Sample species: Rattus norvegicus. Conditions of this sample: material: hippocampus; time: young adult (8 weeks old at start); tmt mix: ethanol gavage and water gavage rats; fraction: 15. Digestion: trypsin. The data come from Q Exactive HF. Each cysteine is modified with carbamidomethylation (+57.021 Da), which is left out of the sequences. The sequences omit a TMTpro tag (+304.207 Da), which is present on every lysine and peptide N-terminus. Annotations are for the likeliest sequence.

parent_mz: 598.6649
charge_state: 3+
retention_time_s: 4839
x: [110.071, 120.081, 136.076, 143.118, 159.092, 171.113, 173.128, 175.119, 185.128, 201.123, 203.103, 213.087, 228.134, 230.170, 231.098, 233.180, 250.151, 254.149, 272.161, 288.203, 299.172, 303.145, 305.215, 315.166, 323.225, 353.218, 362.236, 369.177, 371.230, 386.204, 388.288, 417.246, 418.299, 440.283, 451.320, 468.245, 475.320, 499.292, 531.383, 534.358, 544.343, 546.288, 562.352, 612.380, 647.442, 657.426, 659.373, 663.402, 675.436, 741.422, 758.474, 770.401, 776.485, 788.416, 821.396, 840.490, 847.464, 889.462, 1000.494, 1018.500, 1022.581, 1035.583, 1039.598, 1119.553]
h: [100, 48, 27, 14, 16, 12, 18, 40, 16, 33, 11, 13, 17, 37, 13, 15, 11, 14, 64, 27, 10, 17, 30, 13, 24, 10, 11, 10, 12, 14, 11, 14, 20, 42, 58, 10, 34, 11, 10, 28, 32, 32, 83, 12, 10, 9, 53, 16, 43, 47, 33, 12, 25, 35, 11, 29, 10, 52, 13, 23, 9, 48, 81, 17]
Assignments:
- 175.12: y1+ +R
- 288.20: y2+ +L
- 417.25: y3+ +E
- 546.29: y4+ +E
- 659.37: y5+ +L
- 788.42: y6+ +E
- 889.46: y7+ +T
- 1018.50: y8+ +E
- 1119.55: y9+ +T
- 362.24: b1+ +G
- 475.32: b2+ +L
- 562.35: b3+ +S
- 675.44: b4+ +L
- 776.49: b5+ +T
- 770.40: y6-H2O+
- 1000.49: y8-H2O+
- 544.34: b3-H2O+
- 657.43: b4-H2O+
- 758.47: b5-H2O+
- 534.36: a3+
- 647.44: a4+
- 305.22: tag ion
Leading candidate: GLSLTETELEELR (prob. 99%)
Modified residues: only the fixed ones | Calculated mass: 1792.9743 Da | Precursor mass error: -0.8 ppm | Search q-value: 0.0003 | Protein match: Coiled-coil domain containing 136 (Ccdc136, D4AAR7) | Protein positions: 162-174 | Taxon: Rattus norvegicus